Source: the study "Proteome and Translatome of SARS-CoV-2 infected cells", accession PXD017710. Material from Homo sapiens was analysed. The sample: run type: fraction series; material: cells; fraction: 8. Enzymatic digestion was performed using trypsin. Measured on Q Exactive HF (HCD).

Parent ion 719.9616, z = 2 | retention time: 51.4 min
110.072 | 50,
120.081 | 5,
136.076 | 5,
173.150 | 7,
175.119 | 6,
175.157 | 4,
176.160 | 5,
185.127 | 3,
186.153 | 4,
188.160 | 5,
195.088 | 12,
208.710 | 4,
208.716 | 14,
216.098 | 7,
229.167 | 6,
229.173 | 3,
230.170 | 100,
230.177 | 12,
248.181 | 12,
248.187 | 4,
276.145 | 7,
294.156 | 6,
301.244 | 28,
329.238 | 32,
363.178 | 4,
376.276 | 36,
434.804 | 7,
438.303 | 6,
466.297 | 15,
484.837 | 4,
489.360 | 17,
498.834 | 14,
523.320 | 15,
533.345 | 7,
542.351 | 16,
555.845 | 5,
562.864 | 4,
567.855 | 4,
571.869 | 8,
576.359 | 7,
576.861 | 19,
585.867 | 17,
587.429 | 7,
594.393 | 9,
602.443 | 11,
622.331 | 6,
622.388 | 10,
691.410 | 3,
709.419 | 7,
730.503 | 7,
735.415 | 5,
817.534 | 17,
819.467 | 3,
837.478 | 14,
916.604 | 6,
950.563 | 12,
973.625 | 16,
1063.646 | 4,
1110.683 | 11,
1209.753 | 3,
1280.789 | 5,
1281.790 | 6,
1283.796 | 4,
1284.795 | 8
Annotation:
ion	m/z
y1	376.276
y2	489.360
y3	602.443
y4	730.503
y5	817.534
y6	916.604
y7	973.625
y8	1110.683
y8^2+	555.845
b1	329.238
b2	466.297
b3	523.320
b4	622.388
b5	709.419
b6	837.478
b7	950.563
b8	1063.646
b5-H2O	691.410
b6-H2O	819.467
a1	301.244
a2	438.303
a4	594.393
int HG	195.088
int SQ	216.098
int HGV	294.156
imm H	110.072
whole tag	230.170
Suggested sequence: (+229.16)-VHGVSQLIK(+229.16) [0.99]
Formula: C60[13C]8H117N15[15N]2O16; Calculated mass: 1437.9073 Da; Error: +0.9 ppm; Share of listed intensity explained: 64%; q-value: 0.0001; Protein match: Leucine carboxyl methyltransferase 1 (LCMT1, Q9UIC8); Residues: 74-82; Neutral mass: 1437.909 Da